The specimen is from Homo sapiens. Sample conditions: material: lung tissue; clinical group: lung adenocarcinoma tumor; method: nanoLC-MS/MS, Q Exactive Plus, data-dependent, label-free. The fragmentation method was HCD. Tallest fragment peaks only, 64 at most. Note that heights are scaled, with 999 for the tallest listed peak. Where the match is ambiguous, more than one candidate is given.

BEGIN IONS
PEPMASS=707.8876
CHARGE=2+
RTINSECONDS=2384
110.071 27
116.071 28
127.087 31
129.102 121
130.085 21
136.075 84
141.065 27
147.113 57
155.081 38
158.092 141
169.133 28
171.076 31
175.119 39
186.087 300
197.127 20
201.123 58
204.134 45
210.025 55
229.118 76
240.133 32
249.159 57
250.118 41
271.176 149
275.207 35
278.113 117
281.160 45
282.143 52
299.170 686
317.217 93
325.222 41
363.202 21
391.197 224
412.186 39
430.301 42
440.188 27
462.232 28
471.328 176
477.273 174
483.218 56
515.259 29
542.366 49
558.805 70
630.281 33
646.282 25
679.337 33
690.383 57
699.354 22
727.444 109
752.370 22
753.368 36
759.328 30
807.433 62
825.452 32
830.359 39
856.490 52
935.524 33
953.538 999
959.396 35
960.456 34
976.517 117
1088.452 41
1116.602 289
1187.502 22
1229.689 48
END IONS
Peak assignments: y9 (953.538) | b3 (299.170) | b2 (186.087) | y10 (1116.602) | y4 (471.328) | y9++ (477.273) | a3 (271.176) | a2 (158.092) | y1-H2O (129.102) | y7 (727.444) | imm. Y (136.075) | y10++ (558.805) | y1 (147.113) | internal PEGQA (483.218) | y8 (856.490) | b3-NH3 (282.143) | y5 (542.366) | y11 (1229.689) | b3-H2O (281.160) | internal PVK (325.222) | y2 (275.207) | y9-H2O (935.524) | b4 (462.232) | internal PV-CO (169.133) | y1-NH3 (130.085) | internal PV (197.127)
Assignment: NALYPEGQAPVKK (99%)
Formula: C64H103N17O19; Theoretical neutral mass: 1413.7616 Da; Bond coverage: 9 of 12; Protein match: Transgelin-2 (TAGLN2, P37802); Protein positions: 67-79; Protein's organism: Homo sapiens; Order not shown by the fragments: N1-A2, G7-Q8, P10-V11